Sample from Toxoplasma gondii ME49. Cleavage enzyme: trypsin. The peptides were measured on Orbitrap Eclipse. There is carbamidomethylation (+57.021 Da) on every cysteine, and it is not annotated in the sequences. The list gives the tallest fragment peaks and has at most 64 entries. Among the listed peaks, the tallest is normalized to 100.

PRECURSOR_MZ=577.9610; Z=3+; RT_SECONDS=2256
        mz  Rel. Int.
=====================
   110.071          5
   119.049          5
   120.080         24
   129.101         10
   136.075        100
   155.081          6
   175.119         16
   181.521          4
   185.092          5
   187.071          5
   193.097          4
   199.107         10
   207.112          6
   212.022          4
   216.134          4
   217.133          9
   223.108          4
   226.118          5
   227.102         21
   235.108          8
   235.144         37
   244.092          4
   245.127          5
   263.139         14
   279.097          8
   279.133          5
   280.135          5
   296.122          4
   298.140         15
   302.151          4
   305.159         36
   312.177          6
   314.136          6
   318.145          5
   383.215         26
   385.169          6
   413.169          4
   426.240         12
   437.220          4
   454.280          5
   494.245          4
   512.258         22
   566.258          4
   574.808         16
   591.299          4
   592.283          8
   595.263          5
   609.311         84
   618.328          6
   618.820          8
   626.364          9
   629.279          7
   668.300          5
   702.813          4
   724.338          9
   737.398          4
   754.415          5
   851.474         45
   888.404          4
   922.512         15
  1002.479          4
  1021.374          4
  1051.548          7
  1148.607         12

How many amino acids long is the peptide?
The peptide has 16 residues.

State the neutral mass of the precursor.
Using (m/z − 1.00728) × 3, the mass is 1730.861 Da.

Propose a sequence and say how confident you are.
#1 VYYASPEAPQTAGHLK	0.99

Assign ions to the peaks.
454.280: y4, 626.364: y6, 754.415: y7, 851.474: y8, 426.240: y8(2+), 922.512: y9, 1051.548: y10, 1148.607: y11, 574.808: y11(2+), 618.328: y12(2+), 263.139: b2, 129.101: y1-H2O, 737.398: y7-NH3, 609.311: y12-H2O(2+), 245.127: b2-H2O, 566.258: b5-H2O, 235.144: a2, 185.092: SP internal, 199.107: PE-CO internal, 207.112: YA-CO internal, 226.118: PQ internal, 227.102: PE internal, 235.108: YA internal, 296.122: SPE-H2O internal, 298.140: PEA internal, 314.136: SPE internal, 385.169: ASPE internal, 592.283: PQTAGH internal, 110.071: immonium H, 136.075: immonium Y
Likely also present: FPGYSKPEGEGEGSYDPEAHR [z=4] - 175.119: y1, 302.151: b3, 312.177: y2, 383.215: y3, 512.258: y4, 724.338: y6